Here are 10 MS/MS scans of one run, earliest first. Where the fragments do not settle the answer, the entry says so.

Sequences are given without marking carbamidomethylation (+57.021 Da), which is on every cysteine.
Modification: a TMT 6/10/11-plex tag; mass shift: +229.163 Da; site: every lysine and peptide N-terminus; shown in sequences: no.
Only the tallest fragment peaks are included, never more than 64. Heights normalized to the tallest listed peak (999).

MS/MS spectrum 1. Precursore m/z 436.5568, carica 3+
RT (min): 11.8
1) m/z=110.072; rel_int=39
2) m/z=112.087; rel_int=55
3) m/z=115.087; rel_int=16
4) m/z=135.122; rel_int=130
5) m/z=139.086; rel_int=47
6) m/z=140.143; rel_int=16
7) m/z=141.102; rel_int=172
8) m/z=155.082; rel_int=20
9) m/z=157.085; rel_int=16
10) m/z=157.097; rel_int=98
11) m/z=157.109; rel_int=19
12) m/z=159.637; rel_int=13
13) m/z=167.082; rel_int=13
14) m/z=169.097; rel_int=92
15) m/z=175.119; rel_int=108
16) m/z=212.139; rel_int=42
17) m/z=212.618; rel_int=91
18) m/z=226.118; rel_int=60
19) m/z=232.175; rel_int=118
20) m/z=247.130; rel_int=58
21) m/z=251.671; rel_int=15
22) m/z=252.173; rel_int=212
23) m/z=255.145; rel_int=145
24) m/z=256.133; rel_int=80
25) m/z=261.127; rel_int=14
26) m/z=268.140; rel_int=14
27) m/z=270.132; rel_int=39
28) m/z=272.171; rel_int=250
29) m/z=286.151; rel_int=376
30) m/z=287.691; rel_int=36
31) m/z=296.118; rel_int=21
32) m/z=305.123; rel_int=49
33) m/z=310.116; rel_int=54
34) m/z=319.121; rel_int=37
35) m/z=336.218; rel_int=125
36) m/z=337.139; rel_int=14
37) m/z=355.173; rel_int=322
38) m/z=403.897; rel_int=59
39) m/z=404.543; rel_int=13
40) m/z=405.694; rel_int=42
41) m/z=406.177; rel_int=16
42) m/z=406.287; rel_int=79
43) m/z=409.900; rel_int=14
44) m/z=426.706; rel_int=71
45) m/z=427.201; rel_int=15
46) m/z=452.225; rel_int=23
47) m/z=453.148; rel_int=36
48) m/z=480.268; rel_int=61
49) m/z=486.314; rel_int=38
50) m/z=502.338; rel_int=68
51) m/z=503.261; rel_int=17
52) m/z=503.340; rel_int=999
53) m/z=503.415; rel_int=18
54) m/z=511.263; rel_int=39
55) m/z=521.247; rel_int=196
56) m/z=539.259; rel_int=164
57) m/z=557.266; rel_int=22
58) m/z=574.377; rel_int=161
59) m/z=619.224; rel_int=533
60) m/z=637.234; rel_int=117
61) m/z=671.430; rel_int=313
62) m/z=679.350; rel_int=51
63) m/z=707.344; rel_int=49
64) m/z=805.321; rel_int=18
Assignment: no peptide assigned

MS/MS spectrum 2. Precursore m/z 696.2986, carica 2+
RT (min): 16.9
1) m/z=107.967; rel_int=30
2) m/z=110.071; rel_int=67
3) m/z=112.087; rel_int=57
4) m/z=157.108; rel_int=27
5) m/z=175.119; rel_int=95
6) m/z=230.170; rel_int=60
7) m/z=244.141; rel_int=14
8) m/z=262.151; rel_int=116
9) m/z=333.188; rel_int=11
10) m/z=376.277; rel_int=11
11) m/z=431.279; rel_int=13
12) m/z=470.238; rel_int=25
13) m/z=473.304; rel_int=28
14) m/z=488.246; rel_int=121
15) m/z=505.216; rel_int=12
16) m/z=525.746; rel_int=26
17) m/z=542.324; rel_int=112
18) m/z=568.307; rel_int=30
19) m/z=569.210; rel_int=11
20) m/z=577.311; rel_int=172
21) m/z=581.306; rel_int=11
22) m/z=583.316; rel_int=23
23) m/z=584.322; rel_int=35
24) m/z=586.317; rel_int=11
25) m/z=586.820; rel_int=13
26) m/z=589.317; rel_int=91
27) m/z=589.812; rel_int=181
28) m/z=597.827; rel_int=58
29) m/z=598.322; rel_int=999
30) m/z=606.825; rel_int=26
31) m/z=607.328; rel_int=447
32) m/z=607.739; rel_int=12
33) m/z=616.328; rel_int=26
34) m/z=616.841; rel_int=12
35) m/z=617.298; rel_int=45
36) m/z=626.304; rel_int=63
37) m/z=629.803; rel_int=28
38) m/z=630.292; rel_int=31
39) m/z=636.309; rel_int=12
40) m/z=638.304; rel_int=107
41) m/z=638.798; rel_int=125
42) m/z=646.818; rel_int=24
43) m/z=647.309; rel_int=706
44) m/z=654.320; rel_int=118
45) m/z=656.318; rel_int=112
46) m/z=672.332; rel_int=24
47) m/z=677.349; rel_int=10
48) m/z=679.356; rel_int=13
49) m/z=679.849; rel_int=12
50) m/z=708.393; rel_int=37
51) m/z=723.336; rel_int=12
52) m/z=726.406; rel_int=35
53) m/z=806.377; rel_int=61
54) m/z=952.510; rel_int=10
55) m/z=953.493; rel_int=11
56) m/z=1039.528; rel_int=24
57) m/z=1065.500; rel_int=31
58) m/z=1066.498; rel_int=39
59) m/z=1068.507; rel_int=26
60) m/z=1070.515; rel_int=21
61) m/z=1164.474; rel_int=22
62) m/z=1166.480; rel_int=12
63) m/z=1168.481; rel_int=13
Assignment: unidentified

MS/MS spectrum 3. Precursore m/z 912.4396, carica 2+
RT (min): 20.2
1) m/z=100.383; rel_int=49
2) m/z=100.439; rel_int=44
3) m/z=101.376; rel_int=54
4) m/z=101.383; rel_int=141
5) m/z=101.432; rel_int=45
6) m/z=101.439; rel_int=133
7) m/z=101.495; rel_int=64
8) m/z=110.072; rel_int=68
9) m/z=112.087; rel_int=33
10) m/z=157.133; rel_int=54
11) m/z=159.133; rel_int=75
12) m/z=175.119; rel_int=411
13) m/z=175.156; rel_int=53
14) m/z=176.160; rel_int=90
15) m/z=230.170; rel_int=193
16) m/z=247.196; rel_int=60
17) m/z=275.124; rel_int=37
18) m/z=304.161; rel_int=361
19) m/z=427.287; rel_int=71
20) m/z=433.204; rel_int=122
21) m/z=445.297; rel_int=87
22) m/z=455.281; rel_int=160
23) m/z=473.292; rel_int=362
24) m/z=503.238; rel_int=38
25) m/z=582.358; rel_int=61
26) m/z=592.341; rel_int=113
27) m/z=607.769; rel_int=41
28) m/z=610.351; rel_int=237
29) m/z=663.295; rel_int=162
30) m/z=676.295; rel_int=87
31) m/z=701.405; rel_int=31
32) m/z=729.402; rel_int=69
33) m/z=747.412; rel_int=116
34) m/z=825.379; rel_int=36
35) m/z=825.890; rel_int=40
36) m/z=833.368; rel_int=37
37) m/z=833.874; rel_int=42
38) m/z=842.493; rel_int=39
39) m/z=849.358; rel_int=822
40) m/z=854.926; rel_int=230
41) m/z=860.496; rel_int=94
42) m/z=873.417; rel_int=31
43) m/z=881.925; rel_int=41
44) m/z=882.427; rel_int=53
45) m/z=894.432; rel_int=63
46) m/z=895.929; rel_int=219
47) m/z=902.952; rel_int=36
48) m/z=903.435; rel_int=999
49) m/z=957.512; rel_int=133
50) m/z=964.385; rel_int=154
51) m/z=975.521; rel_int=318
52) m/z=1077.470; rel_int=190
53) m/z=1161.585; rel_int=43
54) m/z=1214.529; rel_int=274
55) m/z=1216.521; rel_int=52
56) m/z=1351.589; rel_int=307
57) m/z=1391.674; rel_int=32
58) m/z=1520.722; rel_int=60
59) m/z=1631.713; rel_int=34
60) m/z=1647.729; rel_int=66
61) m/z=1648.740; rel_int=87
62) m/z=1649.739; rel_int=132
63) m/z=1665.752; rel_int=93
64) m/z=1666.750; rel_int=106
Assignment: unidentified

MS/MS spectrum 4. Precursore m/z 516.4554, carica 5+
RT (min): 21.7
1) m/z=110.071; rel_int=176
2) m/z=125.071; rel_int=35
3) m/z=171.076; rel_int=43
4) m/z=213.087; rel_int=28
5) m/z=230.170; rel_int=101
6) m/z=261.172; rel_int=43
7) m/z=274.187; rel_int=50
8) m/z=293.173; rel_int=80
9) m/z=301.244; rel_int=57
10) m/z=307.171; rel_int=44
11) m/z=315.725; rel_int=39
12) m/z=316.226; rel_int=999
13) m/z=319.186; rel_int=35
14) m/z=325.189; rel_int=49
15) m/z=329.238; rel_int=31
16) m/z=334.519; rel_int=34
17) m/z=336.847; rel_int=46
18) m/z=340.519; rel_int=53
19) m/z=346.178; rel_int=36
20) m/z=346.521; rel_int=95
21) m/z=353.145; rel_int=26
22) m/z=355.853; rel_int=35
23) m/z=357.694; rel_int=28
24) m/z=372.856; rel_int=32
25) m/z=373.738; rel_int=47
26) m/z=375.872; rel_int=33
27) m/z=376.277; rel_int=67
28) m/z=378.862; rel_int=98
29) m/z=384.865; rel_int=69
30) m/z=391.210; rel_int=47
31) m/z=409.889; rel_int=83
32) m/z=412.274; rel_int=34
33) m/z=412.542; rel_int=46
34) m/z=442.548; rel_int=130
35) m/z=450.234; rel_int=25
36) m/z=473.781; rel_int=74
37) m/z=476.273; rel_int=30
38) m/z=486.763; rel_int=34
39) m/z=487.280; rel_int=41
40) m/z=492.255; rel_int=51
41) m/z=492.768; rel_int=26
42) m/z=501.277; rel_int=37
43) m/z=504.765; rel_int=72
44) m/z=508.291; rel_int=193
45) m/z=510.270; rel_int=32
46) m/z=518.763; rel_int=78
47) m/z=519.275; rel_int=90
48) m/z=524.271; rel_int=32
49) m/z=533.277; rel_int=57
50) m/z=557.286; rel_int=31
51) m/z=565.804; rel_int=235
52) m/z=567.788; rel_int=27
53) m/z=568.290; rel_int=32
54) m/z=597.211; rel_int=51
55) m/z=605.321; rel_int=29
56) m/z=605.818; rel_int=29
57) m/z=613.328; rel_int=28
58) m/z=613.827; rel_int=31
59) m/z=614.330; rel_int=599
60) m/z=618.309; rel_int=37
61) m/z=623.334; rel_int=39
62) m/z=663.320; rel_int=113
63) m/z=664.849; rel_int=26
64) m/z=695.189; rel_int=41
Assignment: no reliable match

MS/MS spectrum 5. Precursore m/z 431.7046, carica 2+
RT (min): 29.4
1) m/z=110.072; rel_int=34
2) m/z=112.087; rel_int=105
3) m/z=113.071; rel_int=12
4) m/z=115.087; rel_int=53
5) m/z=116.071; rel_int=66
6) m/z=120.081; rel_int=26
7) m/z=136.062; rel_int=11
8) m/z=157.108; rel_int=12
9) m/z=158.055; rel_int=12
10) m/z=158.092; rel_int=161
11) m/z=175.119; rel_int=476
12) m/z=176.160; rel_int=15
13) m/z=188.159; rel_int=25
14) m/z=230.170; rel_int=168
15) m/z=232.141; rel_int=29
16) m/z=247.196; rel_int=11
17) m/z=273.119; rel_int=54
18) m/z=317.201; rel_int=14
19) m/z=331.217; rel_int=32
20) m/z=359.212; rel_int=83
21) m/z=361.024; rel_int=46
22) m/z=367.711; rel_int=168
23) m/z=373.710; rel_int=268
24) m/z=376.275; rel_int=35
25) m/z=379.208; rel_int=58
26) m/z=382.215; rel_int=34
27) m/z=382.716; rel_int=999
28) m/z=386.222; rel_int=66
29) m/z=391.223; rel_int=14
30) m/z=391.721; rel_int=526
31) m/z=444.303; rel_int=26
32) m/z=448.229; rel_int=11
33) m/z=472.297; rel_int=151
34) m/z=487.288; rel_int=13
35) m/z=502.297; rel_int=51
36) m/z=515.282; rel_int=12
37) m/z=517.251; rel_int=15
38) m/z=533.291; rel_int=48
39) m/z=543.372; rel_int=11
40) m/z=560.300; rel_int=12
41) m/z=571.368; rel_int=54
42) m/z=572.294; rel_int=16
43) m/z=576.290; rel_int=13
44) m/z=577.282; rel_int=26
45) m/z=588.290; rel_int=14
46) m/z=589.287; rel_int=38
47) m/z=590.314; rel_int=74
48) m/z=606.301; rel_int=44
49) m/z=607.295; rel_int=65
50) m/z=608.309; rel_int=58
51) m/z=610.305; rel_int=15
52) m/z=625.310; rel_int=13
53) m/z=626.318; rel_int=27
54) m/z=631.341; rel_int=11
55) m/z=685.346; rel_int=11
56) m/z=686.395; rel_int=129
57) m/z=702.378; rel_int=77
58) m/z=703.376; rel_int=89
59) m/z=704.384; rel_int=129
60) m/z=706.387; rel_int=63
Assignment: no reliable match

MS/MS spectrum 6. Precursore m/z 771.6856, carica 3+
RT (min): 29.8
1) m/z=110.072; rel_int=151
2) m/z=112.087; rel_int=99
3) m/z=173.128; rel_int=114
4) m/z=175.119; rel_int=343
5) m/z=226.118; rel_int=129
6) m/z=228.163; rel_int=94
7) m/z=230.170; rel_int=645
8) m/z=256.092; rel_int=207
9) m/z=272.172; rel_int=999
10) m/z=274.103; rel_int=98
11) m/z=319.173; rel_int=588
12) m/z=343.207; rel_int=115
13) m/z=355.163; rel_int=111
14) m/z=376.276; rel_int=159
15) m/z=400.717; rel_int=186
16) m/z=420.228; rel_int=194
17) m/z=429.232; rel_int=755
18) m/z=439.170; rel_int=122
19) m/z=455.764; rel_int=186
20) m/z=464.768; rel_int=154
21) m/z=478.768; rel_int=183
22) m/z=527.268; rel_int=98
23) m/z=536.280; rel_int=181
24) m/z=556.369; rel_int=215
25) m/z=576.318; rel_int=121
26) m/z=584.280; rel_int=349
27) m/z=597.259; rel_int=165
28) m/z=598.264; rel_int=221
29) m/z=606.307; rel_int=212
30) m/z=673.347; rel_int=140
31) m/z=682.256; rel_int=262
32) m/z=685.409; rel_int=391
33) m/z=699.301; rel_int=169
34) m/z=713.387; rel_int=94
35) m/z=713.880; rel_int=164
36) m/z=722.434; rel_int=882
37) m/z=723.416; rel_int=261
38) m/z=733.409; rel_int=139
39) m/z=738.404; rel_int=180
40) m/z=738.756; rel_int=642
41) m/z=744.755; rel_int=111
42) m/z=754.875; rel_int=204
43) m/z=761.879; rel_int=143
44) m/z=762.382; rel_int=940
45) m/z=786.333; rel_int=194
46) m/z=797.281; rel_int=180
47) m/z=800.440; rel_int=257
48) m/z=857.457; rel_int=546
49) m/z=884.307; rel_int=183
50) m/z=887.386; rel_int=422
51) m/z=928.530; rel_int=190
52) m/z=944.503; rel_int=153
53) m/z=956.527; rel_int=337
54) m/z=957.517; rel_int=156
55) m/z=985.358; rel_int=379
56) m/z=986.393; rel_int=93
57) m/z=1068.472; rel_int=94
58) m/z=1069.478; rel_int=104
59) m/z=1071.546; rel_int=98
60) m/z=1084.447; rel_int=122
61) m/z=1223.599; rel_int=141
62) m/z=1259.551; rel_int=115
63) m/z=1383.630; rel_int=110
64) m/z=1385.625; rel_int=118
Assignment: no peptide assigned

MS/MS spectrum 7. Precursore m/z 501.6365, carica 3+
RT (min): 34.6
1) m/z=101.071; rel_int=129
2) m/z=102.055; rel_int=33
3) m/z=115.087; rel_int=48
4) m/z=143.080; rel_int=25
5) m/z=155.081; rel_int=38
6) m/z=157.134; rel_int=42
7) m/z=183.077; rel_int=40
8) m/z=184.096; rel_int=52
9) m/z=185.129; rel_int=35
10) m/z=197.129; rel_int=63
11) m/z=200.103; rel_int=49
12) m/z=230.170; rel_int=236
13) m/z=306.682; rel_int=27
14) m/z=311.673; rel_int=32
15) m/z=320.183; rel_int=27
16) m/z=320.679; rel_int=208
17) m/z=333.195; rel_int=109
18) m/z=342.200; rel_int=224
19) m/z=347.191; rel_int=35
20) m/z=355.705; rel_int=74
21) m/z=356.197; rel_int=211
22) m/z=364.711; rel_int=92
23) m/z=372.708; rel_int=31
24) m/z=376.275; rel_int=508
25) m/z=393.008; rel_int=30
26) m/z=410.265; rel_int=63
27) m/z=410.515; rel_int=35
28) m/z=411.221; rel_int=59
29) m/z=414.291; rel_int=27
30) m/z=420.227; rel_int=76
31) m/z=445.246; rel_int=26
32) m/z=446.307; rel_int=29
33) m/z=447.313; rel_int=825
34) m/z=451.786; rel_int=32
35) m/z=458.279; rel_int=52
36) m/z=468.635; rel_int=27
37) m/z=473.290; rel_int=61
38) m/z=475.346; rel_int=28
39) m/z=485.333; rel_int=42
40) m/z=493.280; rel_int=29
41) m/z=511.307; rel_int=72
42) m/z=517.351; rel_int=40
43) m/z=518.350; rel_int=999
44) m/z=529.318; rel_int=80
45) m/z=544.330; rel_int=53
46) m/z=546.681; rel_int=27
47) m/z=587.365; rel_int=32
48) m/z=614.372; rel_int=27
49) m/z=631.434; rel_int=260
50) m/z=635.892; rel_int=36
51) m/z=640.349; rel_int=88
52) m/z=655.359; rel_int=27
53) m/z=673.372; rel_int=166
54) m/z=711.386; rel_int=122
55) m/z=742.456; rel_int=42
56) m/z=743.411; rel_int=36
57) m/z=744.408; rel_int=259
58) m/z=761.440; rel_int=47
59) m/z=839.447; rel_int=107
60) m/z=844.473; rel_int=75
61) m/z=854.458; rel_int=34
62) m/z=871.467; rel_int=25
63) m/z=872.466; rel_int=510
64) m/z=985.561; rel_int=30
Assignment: AEVVDEIAAK
Est. probability: 65%
Other contenders: none
Annotation: imm(E) = 102.055, int. AA-CO = 115.087, int. AA = 143.080, int. IA-CO = 157.134, int. IA = 185.129, intact tag = 230.170, y1 = 376.275, y2 = 447.313, b3-H2O = 511.307, y3 = 518.350, b3 = 529.318, y4 = 631.434, b5 = 743.411

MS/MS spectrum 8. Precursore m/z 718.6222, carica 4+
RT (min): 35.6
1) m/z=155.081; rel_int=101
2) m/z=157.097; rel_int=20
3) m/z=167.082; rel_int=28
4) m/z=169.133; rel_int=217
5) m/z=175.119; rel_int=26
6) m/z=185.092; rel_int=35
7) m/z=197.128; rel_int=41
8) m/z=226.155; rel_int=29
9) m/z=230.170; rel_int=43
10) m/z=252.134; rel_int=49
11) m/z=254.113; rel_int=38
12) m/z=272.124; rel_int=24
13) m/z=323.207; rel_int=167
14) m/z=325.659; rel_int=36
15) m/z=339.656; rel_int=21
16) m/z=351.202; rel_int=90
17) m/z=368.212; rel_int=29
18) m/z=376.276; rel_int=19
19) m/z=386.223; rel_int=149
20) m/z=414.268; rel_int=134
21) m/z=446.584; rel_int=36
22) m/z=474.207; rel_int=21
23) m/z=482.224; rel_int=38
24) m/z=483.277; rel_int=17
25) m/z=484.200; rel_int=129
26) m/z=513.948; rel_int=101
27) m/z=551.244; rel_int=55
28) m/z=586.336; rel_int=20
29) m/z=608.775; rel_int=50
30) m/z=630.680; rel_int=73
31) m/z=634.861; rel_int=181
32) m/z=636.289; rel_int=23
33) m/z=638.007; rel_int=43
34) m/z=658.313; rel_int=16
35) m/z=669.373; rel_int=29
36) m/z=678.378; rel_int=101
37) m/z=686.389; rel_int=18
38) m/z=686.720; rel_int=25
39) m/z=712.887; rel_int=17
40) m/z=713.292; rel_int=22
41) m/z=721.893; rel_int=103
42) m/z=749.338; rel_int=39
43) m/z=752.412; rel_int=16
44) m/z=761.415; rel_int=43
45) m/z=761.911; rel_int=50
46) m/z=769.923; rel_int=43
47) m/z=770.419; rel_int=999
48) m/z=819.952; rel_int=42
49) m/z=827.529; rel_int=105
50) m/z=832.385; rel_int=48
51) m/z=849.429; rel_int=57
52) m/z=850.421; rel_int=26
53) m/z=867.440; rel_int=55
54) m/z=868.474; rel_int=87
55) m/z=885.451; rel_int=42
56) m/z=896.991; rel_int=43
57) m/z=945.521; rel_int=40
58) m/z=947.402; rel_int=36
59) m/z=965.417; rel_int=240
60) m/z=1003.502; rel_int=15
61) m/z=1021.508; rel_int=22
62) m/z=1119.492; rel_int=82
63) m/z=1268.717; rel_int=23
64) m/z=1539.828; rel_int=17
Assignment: GSQGTSPFPM[Oxidation]SPPSPDS[Phospho]RKK
Est. probability: 35%
Other contenders: none
Annotation: intact tag = 230.170, y1 = 376.276, y5²⁺ = 586.336, y6²⁺ = 634.861, y7-H2O²⁺ = 669.373, y7²⁺ = 678.378, y6 = 1268.717

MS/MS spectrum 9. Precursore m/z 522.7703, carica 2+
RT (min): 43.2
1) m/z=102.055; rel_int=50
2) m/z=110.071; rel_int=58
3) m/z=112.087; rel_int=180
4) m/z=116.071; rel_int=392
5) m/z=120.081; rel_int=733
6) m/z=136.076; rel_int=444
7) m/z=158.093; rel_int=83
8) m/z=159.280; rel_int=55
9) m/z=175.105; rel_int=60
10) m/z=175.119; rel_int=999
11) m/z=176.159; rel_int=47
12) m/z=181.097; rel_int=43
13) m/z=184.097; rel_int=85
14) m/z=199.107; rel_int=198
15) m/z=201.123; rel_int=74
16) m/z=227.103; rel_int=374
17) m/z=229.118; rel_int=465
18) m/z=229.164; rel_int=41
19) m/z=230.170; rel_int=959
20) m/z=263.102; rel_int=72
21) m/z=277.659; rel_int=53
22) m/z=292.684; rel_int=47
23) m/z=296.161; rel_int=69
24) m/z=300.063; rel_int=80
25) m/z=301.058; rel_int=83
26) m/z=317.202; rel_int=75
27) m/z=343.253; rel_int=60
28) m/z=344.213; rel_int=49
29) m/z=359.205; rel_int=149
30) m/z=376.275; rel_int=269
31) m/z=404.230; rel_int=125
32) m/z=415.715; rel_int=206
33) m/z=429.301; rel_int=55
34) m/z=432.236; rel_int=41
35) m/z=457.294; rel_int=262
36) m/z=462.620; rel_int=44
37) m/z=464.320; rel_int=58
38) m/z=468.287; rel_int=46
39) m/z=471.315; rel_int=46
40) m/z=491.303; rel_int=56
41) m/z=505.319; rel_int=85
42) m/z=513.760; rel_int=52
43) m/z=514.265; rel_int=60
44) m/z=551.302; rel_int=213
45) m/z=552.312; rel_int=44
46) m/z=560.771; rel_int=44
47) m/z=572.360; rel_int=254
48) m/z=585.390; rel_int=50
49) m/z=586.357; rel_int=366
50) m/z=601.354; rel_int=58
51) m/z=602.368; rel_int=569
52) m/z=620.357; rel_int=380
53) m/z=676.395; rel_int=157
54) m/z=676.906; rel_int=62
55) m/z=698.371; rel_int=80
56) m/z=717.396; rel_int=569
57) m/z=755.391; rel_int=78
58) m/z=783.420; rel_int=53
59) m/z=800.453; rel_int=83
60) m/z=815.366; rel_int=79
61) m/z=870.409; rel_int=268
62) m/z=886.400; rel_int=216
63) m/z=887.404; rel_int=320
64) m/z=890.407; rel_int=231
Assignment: SSFFGDR
Est. probability: 75%
Other contenders: none
Annotation: imm(R-NH3) = 112.087, imm(F) = 120.081, y1-NH3 = 158.093, y1 = 175.119, intact tag = 230.170, b1 = 317.202, b2 = 404.230, p-H2O²⁺ = 513.760, p-H2O²⁺ iso1 = 514.265, b3 = 551.302, b4 = 698.371, b5 = 755.391, b6 = 870.409

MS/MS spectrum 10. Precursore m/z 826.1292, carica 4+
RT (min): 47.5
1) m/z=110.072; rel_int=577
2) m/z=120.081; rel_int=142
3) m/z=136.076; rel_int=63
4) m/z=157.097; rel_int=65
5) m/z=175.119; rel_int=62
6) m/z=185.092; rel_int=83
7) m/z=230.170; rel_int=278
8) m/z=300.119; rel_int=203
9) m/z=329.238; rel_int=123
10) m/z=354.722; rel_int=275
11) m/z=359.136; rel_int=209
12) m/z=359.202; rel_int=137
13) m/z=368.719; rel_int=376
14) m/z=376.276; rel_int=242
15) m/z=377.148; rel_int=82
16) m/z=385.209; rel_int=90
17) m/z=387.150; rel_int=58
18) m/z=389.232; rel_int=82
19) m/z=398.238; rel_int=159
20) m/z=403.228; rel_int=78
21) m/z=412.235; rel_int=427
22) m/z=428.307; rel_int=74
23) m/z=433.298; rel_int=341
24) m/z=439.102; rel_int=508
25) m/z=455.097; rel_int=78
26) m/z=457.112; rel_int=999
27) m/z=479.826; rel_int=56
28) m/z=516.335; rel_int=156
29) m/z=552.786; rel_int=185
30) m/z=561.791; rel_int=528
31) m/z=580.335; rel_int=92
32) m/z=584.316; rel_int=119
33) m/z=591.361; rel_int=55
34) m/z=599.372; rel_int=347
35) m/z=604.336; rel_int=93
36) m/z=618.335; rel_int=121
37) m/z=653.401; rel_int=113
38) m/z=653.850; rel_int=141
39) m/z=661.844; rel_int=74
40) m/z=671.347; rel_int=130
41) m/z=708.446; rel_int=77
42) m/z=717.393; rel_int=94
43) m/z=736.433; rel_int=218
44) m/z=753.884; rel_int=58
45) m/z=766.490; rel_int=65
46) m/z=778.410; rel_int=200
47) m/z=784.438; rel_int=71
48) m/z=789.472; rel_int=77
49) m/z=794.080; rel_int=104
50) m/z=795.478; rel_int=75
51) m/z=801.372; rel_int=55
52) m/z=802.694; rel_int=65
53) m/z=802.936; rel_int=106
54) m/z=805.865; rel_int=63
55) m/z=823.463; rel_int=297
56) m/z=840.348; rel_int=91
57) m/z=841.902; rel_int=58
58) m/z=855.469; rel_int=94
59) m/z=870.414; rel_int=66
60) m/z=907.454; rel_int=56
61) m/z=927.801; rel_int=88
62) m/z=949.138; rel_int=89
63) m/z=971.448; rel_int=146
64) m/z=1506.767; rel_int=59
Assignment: unassigned

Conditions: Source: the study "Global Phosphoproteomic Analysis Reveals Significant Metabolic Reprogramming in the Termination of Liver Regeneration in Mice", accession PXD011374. This sample is of Mus musculus origin. Recorded for this sample: material: liver; extract: phosphopeptides (IMAC enrichment). The peptides come from proteins digested with trypsin. The spectra come from Q Exactive Plus, and fragmentation was by HCD.